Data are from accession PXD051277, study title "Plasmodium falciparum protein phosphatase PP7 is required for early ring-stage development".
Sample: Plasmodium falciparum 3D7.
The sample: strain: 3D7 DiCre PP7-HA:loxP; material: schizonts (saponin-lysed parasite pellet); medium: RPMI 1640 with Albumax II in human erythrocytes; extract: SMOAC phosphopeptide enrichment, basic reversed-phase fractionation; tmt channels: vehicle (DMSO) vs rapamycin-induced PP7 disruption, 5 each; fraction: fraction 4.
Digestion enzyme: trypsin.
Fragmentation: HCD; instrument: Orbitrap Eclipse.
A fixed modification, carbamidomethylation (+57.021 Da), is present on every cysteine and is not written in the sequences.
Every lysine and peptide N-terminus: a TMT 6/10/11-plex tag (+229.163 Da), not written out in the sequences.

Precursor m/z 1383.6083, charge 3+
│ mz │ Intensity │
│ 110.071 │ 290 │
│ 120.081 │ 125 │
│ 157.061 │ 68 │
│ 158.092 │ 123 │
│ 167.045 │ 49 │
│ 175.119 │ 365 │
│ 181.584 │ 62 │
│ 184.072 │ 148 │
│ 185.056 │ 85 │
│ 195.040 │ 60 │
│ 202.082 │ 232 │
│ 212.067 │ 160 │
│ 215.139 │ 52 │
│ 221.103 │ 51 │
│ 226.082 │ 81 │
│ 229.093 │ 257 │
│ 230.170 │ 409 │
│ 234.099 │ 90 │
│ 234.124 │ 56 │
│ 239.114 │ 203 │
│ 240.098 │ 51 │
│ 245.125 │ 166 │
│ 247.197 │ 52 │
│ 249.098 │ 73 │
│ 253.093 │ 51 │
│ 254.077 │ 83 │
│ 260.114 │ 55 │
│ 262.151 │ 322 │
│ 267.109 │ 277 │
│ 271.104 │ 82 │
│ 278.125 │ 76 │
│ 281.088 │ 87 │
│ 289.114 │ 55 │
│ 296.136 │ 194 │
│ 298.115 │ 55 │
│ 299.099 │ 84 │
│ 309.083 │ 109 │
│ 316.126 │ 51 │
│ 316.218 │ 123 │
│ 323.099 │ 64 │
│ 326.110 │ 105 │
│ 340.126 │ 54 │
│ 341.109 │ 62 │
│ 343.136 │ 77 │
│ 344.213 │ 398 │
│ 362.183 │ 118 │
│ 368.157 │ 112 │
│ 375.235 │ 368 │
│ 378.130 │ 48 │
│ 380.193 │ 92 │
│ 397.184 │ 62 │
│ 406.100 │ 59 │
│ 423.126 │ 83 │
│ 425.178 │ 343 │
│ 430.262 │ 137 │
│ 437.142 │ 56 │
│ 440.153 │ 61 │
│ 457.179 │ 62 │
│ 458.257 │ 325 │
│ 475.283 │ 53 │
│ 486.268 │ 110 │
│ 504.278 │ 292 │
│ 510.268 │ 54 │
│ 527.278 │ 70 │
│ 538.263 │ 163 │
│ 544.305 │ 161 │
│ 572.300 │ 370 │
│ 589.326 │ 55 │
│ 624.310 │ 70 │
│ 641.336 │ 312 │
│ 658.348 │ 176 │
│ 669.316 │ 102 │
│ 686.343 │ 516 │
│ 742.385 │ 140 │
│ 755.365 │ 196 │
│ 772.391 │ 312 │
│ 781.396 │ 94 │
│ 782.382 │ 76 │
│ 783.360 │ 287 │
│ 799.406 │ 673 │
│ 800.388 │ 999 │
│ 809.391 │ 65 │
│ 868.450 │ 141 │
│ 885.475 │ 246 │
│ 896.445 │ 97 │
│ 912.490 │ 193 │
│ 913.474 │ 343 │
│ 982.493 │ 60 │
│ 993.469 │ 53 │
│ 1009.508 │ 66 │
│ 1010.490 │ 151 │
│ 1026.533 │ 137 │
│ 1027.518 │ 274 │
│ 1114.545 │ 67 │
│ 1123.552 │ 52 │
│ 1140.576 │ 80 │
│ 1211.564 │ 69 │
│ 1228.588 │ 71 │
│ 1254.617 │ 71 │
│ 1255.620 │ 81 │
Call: NNNNNINSNSSSNSNNFDDEQNNNNNNIGTHEISR (confident)
Chemical formula: C158[13C]4H251N58[15N]O70
Monoisotopic mass: 4147.7999 Da
Backbone bonds with an ion: 20 of 34
Protein match: Glycerol-3-phosphate dehydrogenase (PF3D7_0306400, O97245)
Residues: 417-451
Taxon: Plasmodium falciparum
Stretches of unproven order: S10-N24
Marked peaks: 175.119 y1, 262.151 y2, 375.235 y3, 504.278 y4, 641.336 y5, 742.385 y6, 799.406 y7, 912.490 y8, 1026.533 y9, 1140.576 y10, 1254.617 y11, 344.213 b1, 458.257 b2, 572.300 b3, 686.343 b4, 800.388 b5, 913.474 b6, 1027.518 b7, 1114.545 b8, 1228.588 b9, 158.092 y1-NH3, 245.125 y2-NH3, 486.268 y4-H2O, 624.310 y5-NH3, 781.396 y7-H2O, 1123.552 y10-NH3, 669.316 b4-NH3, 782.382 b5-H2O, 783.360 b5-NH3, 896.445 b6-NH3, 1009.508 b7-H2O, 1010.490 b7-NH3, 1211.564 b9-NH3, 316.218 a1, 430.262 a2, 544.305 a3, 658.348 a4, 772.391 a5, 885.475 a6, 184.072 int(NS-H2O), 202.082 int(NS), 221.103 int(TH-H2O), 229.093 int(NN), 239.114 int(TH), 249.098 int(HE-H2O), 267.109 int(HE), 271.104 int(SNS-H2O), 278.125 int(GTH-H2O), 289.114 int(SNS), 296.136 int(GTH), 298.115 int(NSN-H2O), 316.126 int(NSN), 343.136 int(NNN), 362.183 int(HEI-H2O), 368.157 int(THE), 378.130 int(FDD), 380.193 int(HEI), 425.178 int(GTHE), 457.179 int(NNNN), 110.071 immonium H, 120.081 immonium F, 230.170 tag ion, 1255.620 y11 isotope